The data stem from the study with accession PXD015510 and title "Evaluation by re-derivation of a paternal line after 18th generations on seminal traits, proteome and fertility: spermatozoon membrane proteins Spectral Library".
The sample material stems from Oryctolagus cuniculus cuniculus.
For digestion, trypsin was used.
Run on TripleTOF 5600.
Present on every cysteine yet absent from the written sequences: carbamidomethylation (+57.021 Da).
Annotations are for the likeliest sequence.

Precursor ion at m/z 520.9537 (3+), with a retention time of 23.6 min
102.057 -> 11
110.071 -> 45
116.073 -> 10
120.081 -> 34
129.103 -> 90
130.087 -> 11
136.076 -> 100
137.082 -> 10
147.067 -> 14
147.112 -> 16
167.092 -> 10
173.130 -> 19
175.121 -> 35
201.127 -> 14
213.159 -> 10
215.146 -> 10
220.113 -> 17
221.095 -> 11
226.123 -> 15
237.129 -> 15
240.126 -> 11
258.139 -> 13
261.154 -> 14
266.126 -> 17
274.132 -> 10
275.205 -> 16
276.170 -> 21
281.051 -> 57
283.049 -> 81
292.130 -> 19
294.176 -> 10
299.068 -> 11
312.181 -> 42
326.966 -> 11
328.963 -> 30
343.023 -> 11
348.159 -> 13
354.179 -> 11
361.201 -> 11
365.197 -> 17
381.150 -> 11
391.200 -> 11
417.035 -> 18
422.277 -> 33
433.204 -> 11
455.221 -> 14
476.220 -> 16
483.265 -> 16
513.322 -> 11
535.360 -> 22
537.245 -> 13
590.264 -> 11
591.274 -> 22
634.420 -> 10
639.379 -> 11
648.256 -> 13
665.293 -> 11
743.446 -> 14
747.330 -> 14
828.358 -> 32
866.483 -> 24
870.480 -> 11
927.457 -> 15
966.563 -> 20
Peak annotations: 147.112 y(1), 275.205 y(2), 422.277 y(3), 535.360 y(4), 634.420 y(5), 292.130 b(2), 391.200 b(3), 828.358 b(7), 129.103 y(1)-H2O, 130.087 y(1)-NH3, 455.221 b(8)-H2O²⁺, 381.150 int HQD, 110.071 imm H, 120.081 imm F, 136.076 imm Y
Sequences that fit:
- YQVHQDGVVLFKK (confidence 0.99)
Theoretical neutral mass: 1559.8460 Da | Error: -4.3 ppm | Bond coverage: 8 of 12 | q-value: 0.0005 | Protein match: Protein disulfide-isomerase (P4HB, P21195) | Precursor neutral mass: 1559.839 Da